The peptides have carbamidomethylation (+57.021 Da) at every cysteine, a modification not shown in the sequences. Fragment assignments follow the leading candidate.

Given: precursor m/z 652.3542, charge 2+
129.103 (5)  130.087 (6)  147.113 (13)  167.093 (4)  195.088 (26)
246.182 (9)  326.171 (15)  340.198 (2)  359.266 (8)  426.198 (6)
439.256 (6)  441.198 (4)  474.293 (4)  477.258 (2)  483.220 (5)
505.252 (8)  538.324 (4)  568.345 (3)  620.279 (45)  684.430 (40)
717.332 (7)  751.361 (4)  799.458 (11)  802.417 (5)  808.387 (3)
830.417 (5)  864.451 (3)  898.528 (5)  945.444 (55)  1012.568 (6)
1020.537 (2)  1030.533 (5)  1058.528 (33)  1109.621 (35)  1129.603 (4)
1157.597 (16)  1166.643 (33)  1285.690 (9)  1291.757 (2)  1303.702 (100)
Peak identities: y1 +K at 147.113, y2 +V at 246.182, y3 +L at 359.266, y4 +D at 474.293, y6 +PL at 684.430, y7 +D at 799.458, y8 +V at 898.528, y9 +N at 1012.568, y10 +P at 1109.621, y11 +G at 1166.643, b2 +HG at 195.088, b5 +PNV at 505.252, b6 +D at 620.279, b7 +P at 717.332, b8 +L at 830.417, b9 +D at 945.444, b10 +L at 1058.528, b11 +V at 1157.597, y1-H2O at 129.103, y1-NH3 at 130.087, a2 at 167.093, a5 at 477.258, a8 at 802.417, a10 at 1030.533, a11 at 1129.603, prec at 1303.702, internal DPL at 326.171, internal PNVD at 426.198, internal PLDL at 439.256, internal DPLD at 441.198, internal PLDLV at 538.324
Peptide: HGPNVDPLDLVK (99%)
Elemental formula: C58H94N16O18
Theoretical neutral mass: 1302.6932 Da
Error: +0.5 ppm
Intensity explained: 94%
Backbone bonds with an ion: 11 of 11
Measured neutral mass: 1302.694 Da

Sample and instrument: The study's record names Spodoptera frugiperda and Trichoplusia ni. Sample details: strain: High Five; material: cells; extract: tryptic peptides, high pH reversed-phase prefractionated; method: MaxQuant Andromeda peak list, HCD FTMS. The digesting enzyme was trypsin. Fragment peaks have been charge-reduced to 1+ wherever their charge could be determined.